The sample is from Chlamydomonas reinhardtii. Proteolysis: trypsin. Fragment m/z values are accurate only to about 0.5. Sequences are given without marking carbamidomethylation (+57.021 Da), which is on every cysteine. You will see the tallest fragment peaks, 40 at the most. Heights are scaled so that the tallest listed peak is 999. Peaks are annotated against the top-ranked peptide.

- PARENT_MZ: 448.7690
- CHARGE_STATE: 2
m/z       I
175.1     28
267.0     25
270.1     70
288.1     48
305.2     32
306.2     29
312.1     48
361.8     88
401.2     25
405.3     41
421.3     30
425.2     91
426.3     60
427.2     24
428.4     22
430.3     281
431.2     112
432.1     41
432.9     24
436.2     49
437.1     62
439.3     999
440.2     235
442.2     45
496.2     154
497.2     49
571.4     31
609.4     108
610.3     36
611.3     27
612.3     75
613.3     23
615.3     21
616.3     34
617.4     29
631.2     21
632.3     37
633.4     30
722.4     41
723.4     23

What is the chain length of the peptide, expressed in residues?
Residues: 8.

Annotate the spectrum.
y2: 312.1
y3: 425.2
y4: 496.2
y5: 609.4
y5++: 305.2
b3: 288.1
b4: 401.2
b3-H2O: 270.1
y6++ or b7++: 361.8
prec-H2O++: 439.3
y4 M+1: 497.2
y5 M+1: 610.3

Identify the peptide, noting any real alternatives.
- SSLLALHR [firm]

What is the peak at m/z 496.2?
What appears at m/z 496.2 is y4, namely the last 4 residues (ALHR), charge 1+.

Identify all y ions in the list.
y2, y3, y4 and y5.